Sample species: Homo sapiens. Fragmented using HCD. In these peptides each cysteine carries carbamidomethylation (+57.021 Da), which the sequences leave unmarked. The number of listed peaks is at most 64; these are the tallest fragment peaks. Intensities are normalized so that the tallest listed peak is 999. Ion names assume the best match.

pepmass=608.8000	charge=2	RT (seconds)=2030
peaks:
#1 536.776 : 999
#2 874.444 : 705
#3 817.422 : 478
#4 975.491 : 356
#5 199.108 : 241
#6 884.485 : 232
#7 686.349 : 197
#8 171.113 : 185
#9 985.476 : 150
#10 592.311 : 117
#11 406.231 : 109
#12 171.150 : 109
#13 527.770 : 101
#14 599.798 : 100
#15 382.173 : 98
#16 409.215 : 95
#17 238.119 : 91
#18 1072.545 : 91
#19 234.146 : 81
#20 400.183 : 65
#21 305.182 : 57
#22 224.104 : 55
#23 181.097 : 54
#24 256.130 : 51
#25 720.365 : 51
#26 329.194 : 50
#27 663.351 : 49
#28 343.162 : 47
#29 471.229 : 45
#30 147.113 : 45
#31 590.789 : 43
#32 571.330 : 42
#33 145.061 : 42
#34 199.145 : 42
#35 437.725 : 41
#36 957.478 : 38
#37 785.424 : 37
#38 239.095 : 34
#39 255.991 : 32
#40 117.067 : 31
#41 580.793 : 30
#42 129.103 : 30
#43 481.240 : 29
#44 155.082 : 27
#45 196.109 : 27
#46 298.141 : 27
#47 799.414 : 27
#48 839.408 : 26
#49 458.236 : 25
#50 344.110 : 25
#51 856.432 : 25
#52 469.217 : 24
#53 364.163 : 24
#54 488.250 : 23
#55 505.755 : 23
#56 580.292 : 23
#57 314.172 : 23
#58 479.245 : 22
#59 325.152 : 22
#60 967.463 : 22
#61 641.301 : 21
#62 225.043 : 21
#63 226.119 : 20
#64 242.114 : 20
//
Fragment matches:
m/z 147.113: y_1 +K
m/z 234.146: y_2 +S
m/z 305.182: y_3 +A
m/z 406.231: y_4 +T
m/z 592.311: y_5 +W
m/z 663.351: y_6 +A
m/z 720.365: y_7 +G
m/z 817.422: y_8 +P
m/z 409.215: y_8^2+
m/z 874.444: y_9 +G
m/z 437.725: y_9^2+
m/z 975.491: y_10 +T
m/z 488.250: y_10^2+
m/z 1072.545: y_11 +P
m/z 536.776: y_11^2+
m/z 580.292: y_12^2+ +S
m/z 145.061: b_2 +GS
m/z 242.114: b_3 +P
m/z 343.162: b_4 +T
m/z 400.183: b_5 +G
m/z 129.103: y_1-H2O
m/z 799.414: y_8-H2O
m/z 856.432: y_9-H2O
m/z 957.478: y_10-H2O
m/z 479.245: y_10-H2O^2+
m/z 527.770: y_11-H2O^2+
m/z 224.104: b_3-H2O
m/z 325.152: b_4-H2O
m/z 382.173: b_5-H2O
m/z 117.067: a_2
m/z 599.798: precursor-H2O^2+
m/z 155.082: internal GP
m/z 171.113: internal PT-CO
m/z 181.097: internal PT-H2O
m/z 199.108: internal PT
m/z 226.119: internal PGA
m/z 238.119: internal PTG-H2O
m/z 256.130: internal PTG
m/z 481.240: internal PTGPGA
m/z 580.793: y_12^2+ iso1
Candidate peptides:
- GSPTGPGAWTASK (highly likely, 90%)
Error: -2.4 ppm
Matched intensity: 79%
Species: Homo sapiens
Precursor neutral mass: 1215.585 Da
Stretches of unproven order: none